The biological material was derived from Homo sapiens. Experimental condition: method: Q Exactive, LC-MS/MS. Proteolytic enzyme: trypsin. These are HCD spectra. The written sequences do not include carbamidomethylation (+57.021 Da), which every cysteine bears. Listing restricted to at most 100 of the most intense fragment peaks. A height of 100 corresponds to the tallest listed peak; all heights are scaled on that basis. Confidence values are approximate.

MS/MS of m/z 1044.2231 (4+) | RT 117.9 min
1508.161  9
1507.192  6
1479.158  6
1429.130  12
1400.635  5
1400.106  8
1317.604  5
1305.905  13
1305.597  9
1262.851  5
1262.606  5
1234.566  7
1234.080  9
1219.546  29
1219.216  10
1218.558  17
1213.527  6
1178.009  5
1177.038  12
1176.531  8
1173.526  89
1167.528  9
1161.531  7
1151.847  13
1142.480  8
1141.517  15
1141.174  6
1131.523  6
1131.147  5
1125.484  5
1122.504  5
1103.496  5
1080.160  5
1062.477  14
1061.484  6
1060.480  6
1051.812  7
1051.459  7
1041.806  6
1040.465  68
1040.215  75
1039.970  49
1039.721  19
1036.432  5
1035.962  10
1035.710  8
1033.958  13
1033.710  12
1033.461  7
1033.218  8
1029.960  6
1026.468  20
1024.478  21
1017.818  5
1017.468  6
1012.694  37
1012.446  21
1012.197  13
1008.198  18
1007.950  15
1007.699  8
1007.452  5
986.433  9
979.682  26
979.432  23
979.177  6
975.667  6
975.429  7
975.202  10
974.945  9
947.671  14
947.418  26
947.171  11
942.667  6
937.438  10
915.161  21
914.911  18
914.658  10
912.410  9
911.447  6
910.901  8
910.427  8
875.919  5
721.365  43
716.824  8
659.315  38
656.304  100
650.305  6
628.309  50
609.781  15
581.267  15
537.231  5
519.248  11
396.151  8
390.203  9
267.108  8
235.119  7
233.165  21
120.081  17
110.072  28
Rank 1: FLEEHPGGEEVLREQAGGDATENFEDVGHSTDAREMSK (probable, 90%)
Modified residues: none | Formula: C174H265N51O67S | Theoretical neutral mass: 4172.8618 Da | Precursor mass error: +0.4 ppm | Bond coverage: 17 of 37 | From protein: Cytochrome b5 (CYB5A, P00167) | Location: 40-77 | Taxon: Homo sapiens | Order not fixed by the main ion series: F1-E3, G7-E10, V11-Q15, G17-D19, T21-E22, N23-E25, T31-D32, A33-K38
Assignments: {"y6": 721.365, "y8": 937.438, "y9": 1024.478, "y10": 1161.531, "y10++": 581.267, "y11": 1218.558, "y11++": 609.781, "y12": 1317.604, "y12++": 659.315, "y13++": 716.824, "y19++": 1062.477, "y32+++": 1141.174, "y33+++": 1173.526, "y34+++": 1219.216, "b3": 390.203, "b4": 519.248, "b5": 656.304, "b10": 1125.484, "b15++": 875.919, "b16++": 911.447, "b20++": 1061.484, "b22++": 1176.531, "b26++": 1429.130, "b28++": 1507.192, "b32+++": 1151.847, "y9-NH3": 1007.452, "y12-H2O++": 650.305, "b19-NH3++": 1017.468, "b21-NH3++": 1103.496, "b22-H2O++": 1167.528, "a2": 233.165, "a5": 628.309, "p-H2O++++": 1039.721, "p-NH3++++": 1039.970, "int(HP)": 235.119, "int(EH)": 267.108, "int(EEH)": 396.151, "imm H": 110.072, "imm F": 120.081, "p-NH3++++ isotope": 1040.215, "p-NH3++++ 2nd isotope": 1040.465, "y32+++ isotope": 1141.517, "b22++ isotope": 1177.038, "y34+++ isotope": 1219.546}